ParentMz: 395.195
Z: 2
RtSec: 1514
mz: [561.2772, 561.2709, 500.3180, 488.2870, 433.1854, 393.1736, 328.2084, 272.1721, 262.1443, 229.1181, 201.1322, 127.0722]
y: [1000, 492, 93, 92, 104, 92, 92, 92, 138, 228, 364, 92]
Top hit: DLPAMDK (confidence 90%)
PTMs: none; Molecular formula: C33H56N8O12S; Intensity explained: 33%; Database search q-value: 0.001; Source protein: Dysferlin (Dysf, Q9ESD7); Position in protein: 1173-1179; Observed mass: 788.375 Da
Interpreted peaks:
262.14 y(2)
393.17 y(3)
561.27 y(5)
229.12 b(2)

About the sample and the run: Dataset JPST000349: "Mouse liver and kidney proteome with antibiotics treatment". The sample comes from Mus musculus. Sample conditions: material: kidney. The peptides come from proteins digested with trypsin. Source instrument: TripleTOF 5600.